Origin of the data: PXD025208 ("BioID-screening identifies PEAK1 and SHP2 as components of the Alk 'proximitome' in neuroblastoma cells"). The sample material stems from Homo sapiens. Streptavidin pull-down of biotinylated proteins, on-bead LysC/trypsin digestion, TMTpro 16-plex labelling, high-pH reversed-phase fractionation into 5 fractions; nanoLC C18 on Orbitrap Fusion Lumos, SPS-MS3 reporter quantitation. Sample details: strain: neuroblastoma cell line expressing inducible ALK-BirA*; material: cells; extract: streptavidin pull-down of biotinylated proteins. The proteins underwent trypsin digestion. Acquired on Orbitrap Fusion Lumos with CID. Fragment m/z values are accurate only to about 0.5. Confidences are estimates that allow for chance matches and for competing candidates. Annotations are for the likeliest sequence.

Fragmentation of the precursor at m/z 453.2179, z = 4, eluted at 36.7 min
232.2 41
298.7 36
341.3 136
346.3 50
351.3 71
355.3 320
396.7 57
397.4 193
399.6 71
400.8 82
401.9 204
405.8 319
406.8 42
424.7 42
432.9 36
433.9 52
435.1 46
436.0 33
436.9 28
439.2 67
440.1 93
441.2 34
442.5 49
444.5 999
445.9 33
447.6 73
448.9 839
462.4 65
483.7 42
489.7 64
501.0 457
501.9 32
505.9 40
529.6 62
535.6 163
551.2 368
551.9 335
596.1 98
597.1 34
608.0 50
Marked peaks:
232.2,y2+
355.3,b6++
400.8,y7++
405.8,b7++ or y11+++
440.1,y4-H2O+
444.5,y8++
448.9,parent-H2O++++
501.0,y9++
535.6,y14+++
551.2,y10++
596.1,b5+
597.1,b5+ M+1
608.0,y11++
Top hit: GC[Methylthio]HDHLTLSVSRPEGR [0.99]
Elemental formula: C73H120N26O24S2; Explained intensity: 66%; Backbone bonds with an ion: 7 of 15; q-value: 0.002; Species: Homo sapiens; Measured neutral mass: 1808.842 Da